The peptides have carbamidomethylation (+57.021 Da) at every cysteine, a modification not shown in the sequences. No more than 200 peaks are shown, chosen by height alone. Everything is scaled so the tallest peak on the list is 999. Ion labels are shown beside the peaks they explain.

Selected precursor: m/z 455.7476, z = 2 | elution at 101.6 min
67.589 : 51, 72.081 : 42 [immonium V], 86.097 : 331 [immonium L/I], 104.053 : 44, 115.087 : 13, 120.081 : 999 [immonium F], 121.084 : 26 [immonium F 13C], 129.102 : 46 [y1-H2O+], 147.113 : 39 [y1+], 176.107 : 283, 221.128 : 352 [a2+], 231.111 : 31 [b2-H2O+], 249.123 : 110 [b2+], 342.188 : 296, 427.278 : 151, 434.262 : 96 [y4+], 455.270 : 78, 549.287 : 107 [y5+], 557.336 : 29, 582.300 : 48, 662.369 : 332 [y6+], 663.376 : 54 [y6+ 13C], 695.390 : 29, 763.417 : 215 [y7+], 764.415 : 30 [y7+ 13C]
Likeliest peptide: FTLDTSVK (prob. 99%)
Molecular formula: C41H67N9O14; Mass error: -0.1 ppm; Matched intensity: 73%; Source protein: Aminopeptidase N (pepN, Q88LB8); Protein's organism: Pseudomonas putida; Measured neutral mass: 909.481 Da; Order not shown by the fragments: T5-V7

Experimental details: The sample under study is from Pseudomonas putida KT2440. The sample: strain: PaW85 (KT2440 isogenic); material: whole cells; genotype: truA deletion; medium: M9 glucose + casamino acids; time: mid-log phase. Digestion was done with trypsin. Which instrument? LTQ Orbitrap XL.